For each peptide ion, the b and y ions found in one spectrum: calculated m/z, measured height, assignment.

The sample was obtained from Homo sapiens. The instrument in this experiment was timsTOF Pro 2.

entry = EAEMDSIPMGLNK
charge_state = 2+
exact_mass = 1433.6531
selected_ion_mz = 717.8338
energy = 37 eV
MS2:
(330.130, 0.412) <b3>
(431.261, 0.351) <y4>
(562.302, 0.353) <y5>
(576.197, 0.285) <b5>
(659.354, 1.000) <y6>
(663.229, 0.167) <b6>
(772.439, 0.206) <y7>
(776.313, 0.023) <b7>
(859.471, 0.308) <y8>
(974.498, 0.199) <y9>
(1105.538, 0.172) <y10>
(1234.581, 0.253) <y11>
$$$$

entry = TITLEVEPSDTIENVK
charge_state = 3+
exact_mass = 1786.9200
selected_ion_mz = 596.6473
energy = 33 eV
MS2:
(215.139, 0.865) <b2>
(316.187, 0.519) <b3>
(352.203, 0.865) <y6²⁺>
(360.224, 0.205) <y3>
(429.271, 1.000) <b4>
(453.232, 0.530) <y8²⁺>
(489.267, 0.881) <y4>
(501.759, 0.541) <y9²⁺>
(558.313, 0.611) <b5>
(602.351, 0.768) <y5>
(657.382, 0.589) <b6>
(703.398, 0.546) <y6>
(818.425, 0.665) <y7>
(905.457, 0.557) <y8>
(1002.510, 0.541) <y9>
(1230.621, 0.762) <y11>
(1359.664, 0.351) <y12>
$$$$

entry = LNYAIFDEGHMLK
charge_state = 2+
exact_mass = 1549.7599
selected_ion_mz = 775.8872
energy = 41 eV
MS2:
(228.134, 0.584) <b2>
(391.198, 0.887) <b3>
(391.237, 0.385) <y3>
(462.235, 1.000) <b4>
(528.296, 0.172) <y4>
(575.319, 0.557) <b5>
(714.360, 0.543) <y6>
(722.387, 0.595) <b6>
(829.387, 0.467) <y7>
(976.456, 0.340) <y8>
(1089.540, 0.306) <y9>
(1160.577, 0.460) <y10>
(1323.640, 0.282) <y11>
(1404.662, 0.254) <b12>
$$$$

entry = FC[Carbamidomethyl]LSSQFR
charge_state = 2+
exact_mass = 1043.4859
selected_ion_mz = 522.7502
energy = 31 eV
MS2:
(308.106, 0.390) <b2>
(322.187, 0.364) <y2>
(421.190, 0.163) <b3>
(450.246, 0.275) <y3>
(508.222, 0.248) <b4>
(537.278, 0.165) <y4>
(595.254, 0.146) <b5>
(624.310, 1.000) <y5>
(737.394, 0.637) <y6>
(897.425, 0.454) <y7>
$$$$

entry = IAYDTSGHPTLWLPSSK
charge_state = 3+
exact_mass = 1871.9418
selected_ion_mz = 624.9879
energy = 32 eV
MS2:
(418.230, 0.867) <y4>
(531.314, 0.856) <y5>
(717.393, 1.000) <y6>
(763.386, 0.657) <y14²⁺>
(844.918, 0.862) <y15²⁺>
(880.436, 0.812) <y16²⁺>
(931.525, 0.785) <y8>
(1043.479, 0.635) <b10>
$$$$

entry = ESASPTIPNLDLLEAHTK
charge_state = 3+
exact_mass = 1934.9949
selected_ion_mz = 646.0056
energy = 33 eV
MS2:
(288.119, 0.423) <b3>
(385.219, 0.430) <y3>
(456.257, 0.385) <y4>
(520.293, 0.479) <y9²⁺>
(573.251, 0.241) <b6>
(585.299, 0.453) <y5>
(625.841, 1.000) <y11²⁺>
(682.383, 0.657) <y12²⁺>
(686.336, 0.483) <b7>
(698.383, 0.362) <y6>
(781.433, 0.498) <y14²⁺>
(811.467, 0.219) <y7>
(824.949, 0.664) <y15²⁺>
(897.431, 0.377) <b9>
(926.494, 0.264) <y8>
(1039.578, 0.423) <y9>
(1250.674, 0.302) <y11>
$$$$

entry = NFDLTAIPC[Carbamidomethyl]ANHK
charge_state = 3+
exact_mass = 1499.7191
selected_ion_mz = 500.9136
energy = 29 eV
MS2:
(235.130, 0.024) <y4²⁺>
(262.119, 0.115) <b2>
(284.172, 0.029) <y2>
(315.145, 0.024) <y5²⁺>
(363.671, 0.174) <y6²⁺>
(377.146, 0.125) <b3>
(398.215, 0.068) <y3>
(420.213, 0.050) <y7²⁺>
(455.732, 0.032) <y8²⁺>
(469.252, 0.078) <y4>
(490.230, 0.030) <b4>
(506.256, 0.035) <y9²⁺>
(562.798, 0.021) <y10²⁺>
(591.277, 0.037) <b5>
(620.311, 0.015) <y11²⁺>
(629.282, 0.191) <y5>
(662.314, 0.087) <b6>
(693.845, 0.034) <y12²⁺>
(726.335, 1.000) <y6>
(775.398, 0.024) <b7>
(839.419, 0.041) <y7>
(910.456, 0.056) <y8>
(1011.504, 0.039) <y9>
(1124.588, 0.013) <y10>
(1239.615, 0.005) <y11>
$$$$

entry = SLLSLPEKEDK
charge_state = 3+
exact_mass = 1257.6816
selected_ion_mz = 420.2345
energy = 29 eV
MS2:
(262.140, 0.572) <y2>
(373.190, 0.152) <y6²⁺>
(391.182, 0.104) <y3>
(401.239, 0.122) <b4>
(429.732, 0.164) <y7²⁺>
(473.248, 0.088) <y8²⁺>
(519.277, 0.409) <y4>
(529.790, 0.154) <y9²⁺>
(648.320, 0.325) <y5>
(745.373, 1.000) <y6>
(858.457, 0.198) <y7>
(945.489, 0.338) <y8>
$$$$

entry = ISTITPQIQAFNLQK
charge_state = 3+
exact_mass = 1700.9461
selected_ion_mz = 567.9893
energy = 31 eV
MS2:
(275.171, 1.000) <y2>
(302.171, 0.570) <b3>
(388.255, 0.260) <y3>
(415.255, 0.518) <b4>
(502.298, 0.792) <y4>
(516.303, 0.752) <b5>
(593.833, 0.814) <y10²⁺>
(644.356, 0.619) <y11²⁺>
(649.367, 0.710) <y5>
(720.404, 0.795) <y6>
(741.414, 0.199) <b7>
(848.462, 0.365) <y7>
(961.547, 0.935) <y8>
(982.557, 0.257) <b9>
(1089.605, 0.163) <y9>
(1186.658, 0.332) <y10>
$$$$

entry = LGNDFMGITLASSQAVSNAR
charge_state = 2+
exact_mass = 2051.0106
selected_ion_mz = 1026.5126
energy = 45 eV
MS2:
(400.183, 0.726) <b4>
(447.231, 0.559) <y4>
(546.299, 0.466) <y5>
(617.337, 0.618) <y6>
(678.292, 0.706) <b6>
(735.313, 0.397) <b7>
(745.395, 0.515) <y7>
(832.427, 0.632) <y8>
(848.397, 1.000) <b8>
(919.459, 0.412) <y9>
(949.445, 0.441) <b9>
(990.496, 0.667) <y10>
(1103.580, 0.289) <y11>
(1133.566, 0.127) <b11>
(1374.734, 0.299) <y14>
$$$$

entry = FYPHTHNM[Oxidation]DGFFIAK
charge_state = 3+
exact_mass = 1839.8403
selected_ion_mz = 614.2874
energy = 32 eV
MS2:
(218.150, 0.753) <y2>
(311.139, 0.996) <b2>
(545.251, 0.821) <b4>
(598.282, 1.000) <y10²⁺>
(608.746, 0.724) <b10²⁺>
(648.806, 0.800) <y11²⁺>
(682.392, 0.400) <y6>
(717.335, 0.876) <y12²⁺>
(755.814, 0.545) <b12²⁺>
(765.862, 0.915) <y13²⁺>
(812.356, 0.591) <b13²⁺>
(847.393, 0.536) <y14²⁺>
(847.875, 0.408) <b14²⁺>
(1195.556, 0.468) <y10>
(1296.604, 0.438) <y11>
(1363.552, 0.260) <b11>
$$$$

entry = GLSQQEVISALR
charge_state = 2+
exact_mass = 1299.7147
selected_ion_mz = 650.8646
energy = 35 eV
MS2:
(359.240, 0.639) <y3>
(386.203, 0.722) <b4>
(446.272, 0.699) <y4>
(514.262, 0.551) <b5>
(559.356, 1.000) <y5>
(643.305, 0.667) <b6>
(658.425, 0.843) <y6>
(742.373, 0.551) <b7>
(787.467, 0.602) <y7>
(855.457, 0.107) <b8>
(915.526, 0.996) <y8>
(942.489, 0.324) <b9>
(1043.584, 0.111) <y9>
(1130.616, 0.481) <y10>
(1243.700, 0.051) <y11>
$$$$